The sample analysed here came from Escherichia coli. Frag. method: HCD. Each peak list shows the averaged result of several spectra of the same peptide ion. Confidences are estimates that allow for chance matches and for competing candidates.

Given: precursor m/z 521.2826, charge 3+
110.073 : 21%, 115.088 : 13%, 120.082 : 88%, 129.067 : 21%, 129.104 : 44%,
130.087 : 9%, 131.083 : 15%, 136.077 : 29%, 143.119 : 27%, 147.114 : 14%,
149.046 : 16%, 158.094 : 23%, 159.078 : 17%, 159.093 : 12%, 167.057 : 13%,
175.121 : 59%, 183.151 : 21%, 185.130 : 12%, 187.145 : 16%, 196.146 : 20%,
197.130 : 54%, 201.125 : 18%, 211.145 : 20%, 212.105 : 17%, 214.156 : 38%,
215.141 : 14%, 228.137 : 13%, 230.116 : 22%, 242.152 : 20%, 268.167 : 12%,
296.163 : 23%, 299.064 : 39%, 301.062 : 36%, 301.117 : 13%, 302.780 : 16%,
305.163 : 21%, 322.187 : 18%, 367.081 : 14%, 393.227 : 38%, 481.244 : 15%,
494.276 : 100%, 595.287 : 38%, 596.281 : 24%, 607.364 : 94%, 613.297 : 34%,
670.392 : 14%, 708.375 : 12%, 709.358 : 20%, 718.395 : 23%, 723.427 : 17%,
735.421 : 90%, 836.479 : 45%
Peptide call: QIAADNLTQLTAFR
Reliability: secure
PTMs: none
Theoretical neutral mass: 1560.8260 Da
Intensity explained: 67%
Residues the ladder does not order: Q1-I2, A3-N6
Assigned peaks: 120.082 -> immonium F, 158.094 -> y1-NH3, 175.121 -> y1, 185.130 -> internal IA, 187.145 -> internal LT-CO, 197.130 -> internal LT-H2O, 212.105 -> internal TQ-H2O, 214.156 -> a2, 215.141 -> internal LT, 228.137 -> internal NL, 230.116 -> internal TQ, 242.152 -> b2, 296.163 -> b3-NH3, 301.117 -> internal ADN, 305.163 -> y2-NH3, 322.187 -> y2, 393.227 -> y3, 481.244 -> b5-H2O, 494.276 -> y4, 595.287 -> b6-H2O, 596.281 -> b6-NH3, 607.364 -> y5, 613.297 -> b6, 708.375 -> b7-H2O, 709.358 -> b7-NH3, 718.395 -> y6-NH3, 735.421 -> y6, 836.479 -> y7